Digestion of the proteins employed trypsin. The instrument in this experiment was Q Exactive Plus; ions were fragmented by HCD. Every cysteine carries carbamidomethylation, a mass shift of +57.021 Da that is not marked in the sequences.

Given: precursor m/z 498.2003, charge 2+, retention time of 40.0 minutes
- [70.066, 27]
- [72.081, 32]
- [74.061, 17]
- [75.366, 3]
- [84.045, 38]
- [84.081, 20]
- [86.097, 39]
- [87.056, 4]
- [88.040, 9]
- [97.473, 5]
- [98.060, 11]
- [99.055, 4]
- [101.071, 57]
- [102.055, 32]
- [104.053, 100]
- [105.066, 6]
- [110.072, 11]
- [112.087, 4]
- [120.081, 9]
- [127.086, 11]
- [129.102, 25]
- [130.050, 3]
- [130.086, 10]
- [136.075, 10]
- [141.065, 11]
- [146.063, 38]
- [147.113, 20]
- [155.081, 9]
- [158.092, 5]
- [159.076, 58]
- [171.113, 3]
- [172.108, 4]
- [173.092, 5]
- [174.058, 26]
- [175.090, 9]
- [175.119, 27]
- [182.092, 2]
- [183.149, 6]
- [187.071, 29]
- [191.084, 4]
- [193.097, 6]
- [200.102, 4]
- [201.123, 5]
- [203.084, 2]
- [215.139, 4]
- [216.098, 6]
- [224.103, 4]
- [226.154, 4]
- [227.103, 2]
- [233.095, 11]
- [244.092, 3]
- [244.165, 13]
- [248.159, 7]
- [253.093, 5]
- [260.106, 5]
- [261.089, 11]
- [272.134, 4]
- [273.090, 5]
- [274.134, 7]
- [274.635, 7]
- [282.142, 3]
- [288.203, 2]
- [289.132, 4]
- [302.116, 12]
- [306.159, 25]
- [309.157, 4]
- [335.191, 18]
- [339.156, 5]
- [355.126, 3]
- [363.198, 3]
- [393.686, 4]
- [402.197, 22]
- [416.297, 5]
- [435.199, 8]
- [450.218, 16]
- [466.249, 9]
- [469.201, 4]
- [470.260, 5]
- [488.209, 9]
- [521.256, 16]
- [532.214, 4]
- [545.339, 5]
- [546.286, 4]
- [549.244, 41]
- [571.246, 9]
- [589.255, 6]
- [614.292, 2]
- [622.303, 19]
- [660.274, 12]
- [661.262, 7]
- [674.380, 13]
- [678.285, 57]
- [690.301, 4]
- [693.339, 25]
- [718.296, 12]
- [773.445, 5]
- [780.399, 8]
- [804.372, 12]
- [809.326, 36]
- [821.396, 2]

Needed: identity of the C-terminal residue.
Residue: arginine (R).

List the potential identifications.
DAMENEMR (prob. 99%)

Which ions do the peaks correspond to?
immonium E-H2O 84.045 | immonium N 87.056 | a1 88.040 | immonium E 102.055 | immonium M 104.053 | immonium R-NH3 112.087 | y1-NH3 158.092 | a2 159.076 | y1 175.119 | b2 187.071 | y2-NH3 289.132 | y2 306.159 | y3 435.199 | y4-NH3 532.214 | y4 549.244 | y5-H2O 660.274 | y5-NH3 661.262 | y5 678.285 | y6 809.326

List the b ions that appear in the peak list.
b2.

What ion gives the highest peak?
The peak at m/z 104.053 is the ion immonium M, which here means the immonium ion of methionine.